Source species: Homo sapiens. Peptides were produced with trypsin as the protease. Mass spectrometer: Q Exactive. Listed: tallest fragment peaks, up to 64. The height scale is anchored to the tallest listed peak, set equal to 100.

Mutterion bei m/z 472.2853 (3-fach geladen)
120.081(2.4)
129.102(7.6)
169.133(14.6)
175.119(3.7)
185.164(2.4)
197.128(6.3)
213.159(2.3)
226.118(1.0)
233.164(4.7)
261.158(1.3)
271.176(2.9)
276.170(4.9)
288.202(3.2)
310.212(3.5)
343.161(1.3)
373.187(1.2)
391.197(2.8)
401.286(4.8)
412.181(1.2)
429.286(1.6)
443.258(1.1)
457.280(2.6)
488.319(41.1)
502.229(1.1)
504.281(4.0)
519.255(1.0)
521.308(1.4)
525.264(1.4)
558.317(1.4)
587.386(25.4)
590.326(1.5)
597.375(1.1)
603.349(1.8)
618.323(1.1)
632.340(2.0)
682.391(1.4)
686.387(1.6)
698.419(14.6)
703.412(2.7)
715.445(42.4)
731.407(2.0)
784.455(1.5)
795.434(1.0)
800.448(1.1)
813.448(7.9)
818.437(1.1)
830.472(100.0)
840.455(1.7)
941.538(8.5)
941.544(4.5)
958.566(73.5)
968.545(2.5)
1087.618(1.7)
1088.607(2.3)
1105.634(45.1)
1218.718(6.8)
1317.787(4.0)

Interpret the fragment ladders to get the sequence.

Converting the precursor at m/z 472.2853 (3+) to neutral mass gives 1413.834 Da.

y series, reading in from the C-terminus, initial value water plus a proton (19.018):
y1 175.119: +156.101 = R
y2 288.202: +113.083 = L/I
y3 401.286: +113.084 = L/I
y4 488.319: +87.033 = S
y5 587.386: +99.067 = V
y6 715.445: +128.059 = Q
y7 830.472: +115.027 = D
y8 958.566: +128.094 = K
y9 1105.634: +147.068 = F
y10 1218.718: +113.084 = L/I
y11 1317.787: +99.069 = V
The last y ion falls 97.05 short of MH+, which corresponds to P

Here is the b series, read from the N-terminus and starting from a proton (1.007):
b2 197.128: +196.121 = possibly P + V
b3 310.212: +113.084 = L/I
b4 457.280: +147.068 = F

The spectrum is assigned to PVLFKDQVSILR, calculated mass 1413.834 Da. Telling L from I takes more than these masses.

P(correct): 0.99
Peak assignments: 120.081 [Imm-F] | 169.133 [a2] | 175.119 [y1] | 185.164 [internal VL-28] | 197.128 [b2] | 213.159 [internal VL] | 233.164 [internal LF-28] | 261.158 [internal LF] | 271.176 [y2-17] | 276.170 [internal FK] | 288.202 [y2] | 310.212 [b3] | 343.161 [internal DQV] | 391.197 [internal FKD] | 401.286 [y3] | 429.286 [a4] | 457.280 [b4] | 488.319 [y4] | 504.281 [internal LFKD] | 519.255 [internal FKDQ] | 587.386 [y5] | 682.391 [b6-18] | 698.419 [y6-17] | 715.445 [y6] | 813.448 [y7-17] | 830.472 [y7] | 941.544 [y8-17] | 958.566 [y8] | 1087.618 [y9-18] | 1088.607 [y9-17] | 1105.634 [y9] | 1218.718 [y10] | 1317.787 [y11]